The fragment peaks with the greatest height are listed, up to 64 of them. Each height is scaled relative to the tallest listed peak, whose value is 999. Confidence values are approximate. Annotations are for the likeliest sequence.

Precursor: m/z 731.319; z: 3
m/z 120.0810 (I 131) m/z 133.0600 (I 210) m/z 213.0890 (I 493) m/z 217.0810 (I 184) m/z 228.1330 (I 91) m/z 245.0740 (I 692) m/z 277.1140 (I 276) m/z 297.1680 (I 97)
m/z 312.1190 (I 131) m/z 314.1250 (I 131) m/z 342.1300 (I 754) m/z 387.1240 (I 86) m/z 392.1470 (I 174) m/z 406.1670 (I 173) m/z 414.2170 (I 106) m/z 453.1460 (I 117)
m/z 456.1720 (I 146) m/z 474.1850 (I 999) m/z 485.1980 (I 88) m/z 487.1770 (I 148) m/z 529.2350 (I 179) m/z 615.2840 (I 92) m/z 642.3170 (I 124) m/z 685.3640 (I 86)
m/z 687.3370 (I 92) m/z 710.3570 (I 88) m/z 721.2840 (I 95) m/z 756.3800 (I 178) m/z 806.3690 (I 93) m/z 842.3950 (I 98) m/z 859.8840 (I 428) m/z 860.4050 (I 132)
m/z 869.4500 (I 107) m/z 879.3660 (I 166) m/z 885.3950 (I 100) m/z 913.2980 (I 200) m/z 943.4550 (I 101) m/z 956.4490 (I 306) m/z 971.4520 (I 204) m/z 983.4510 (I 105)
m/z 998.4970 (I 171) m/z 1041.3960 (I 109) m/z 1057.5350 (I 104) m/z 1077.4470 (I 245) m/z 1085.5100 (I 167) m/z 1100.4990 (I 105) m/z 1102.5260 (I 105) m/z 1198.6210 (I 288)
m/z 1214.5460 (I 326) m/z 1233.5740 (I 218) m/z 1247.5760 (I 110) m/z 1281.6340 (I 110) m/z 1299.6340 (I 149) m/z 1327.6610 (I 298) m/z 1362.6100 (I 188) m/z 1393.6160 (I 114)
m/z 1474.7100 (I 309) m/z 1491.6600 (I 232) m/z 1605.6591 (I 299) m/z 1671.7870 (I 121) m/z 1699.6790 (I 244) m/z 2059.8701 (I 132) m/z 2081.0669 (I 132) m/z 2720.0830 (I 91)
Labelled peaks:
- 133.0600: y1
- 474.1850: y4
- 1214.5460: y10
- 1671.7870: y14
- 245.0740: b2
- 392.1470: b3
- 721.2840: b6
- 1077.4470: b9
- 1233.5740: b10
- 1362.6100: b11
- 1491.6600: b12
- 1605.6591: b13
- 859.8840: b14(2+)
- 2059.8701: b17
- 456.1720: y4-18
- 217.0810: a2
- 342.1300: internal PDE
- 406.1670: internal EFE
- 529.2350: internal REEN
- 120.0810: immonium F
Potential peptides:
* DEFEEAEQVREENLPDEN - 99%
Modified residues: none
Elemental formula: C90H134N24O40
Theoretical neutral mass: 2190.9189 Da
Explained intensity: 47%
Backbone bonds with an ion: 12 of 17
Protein: Golgi integral membrane protein 4 (GOLIM4, O00461)
Location: 560-577
Stretches of unproven order: D1-E2, E5-A6, E7-Q8, P15-E17

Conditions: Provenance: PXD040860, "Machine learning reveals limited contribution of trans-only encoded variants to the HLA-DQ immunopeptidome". The biological material was derived from Homo sapiens. No enzymatic digestion preceded the measurement of these peptides. What were the spectra measured on? TripleTOF 5600.